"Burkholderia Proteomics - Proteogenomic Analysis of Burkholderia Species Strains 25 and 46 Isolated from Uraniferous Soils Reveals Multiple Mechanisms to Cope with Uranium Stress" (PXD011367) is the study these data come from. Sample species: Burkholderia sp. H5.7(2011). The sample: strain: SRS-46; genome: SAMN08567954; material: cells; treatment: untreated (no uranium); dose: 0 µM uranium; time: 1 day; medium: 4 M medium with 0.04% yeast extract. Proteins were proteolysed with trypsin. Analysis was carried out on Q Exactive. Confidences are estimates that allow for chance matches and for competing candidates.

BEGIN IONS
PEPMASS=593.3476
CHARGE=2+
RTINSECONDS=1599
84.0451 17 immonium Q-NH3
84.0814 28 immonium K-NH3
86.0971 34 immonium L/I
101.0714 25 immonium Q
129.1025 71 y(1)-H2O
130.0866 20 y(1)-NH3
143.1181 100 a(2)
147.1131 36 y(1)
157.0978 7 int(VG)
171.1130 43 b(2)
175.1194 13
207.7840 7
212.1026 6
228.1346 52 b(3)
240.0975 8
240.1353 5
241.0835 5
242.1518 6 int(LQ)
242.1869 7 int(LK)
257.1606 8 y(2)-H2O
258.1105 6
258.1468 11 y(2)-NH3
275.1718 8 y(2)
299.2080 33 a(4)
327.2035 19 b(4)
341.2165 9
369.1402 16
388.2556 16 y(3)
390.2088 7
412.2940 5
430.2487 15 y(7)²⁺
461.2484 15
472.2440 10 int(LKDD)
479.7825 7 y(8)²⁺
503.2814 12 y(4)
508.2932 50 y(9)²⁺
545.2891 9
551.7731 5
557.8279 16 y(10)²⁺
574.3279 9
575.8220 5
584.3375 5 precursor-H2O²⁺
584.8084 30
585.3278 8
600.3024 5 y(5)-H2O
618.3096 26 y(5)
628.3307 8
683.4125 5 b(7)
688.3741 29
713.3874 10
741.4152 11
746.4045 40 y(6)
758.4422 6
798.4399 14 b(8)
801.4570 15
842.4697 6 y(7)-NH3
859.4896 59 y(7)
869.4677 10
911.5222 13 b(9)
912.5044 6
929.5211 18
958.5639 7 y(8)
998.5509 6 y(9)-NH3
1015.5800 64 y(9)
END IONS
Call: AVGVLKDDLQK - very strong
Modifications: none
Chemical formula: C52H92N14O17
Precursor error: +3.5 ppm
Matched intensity: 76%
Backbone bonds with an ion: 10 of 10
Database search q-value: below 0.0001
Order taken from the database: none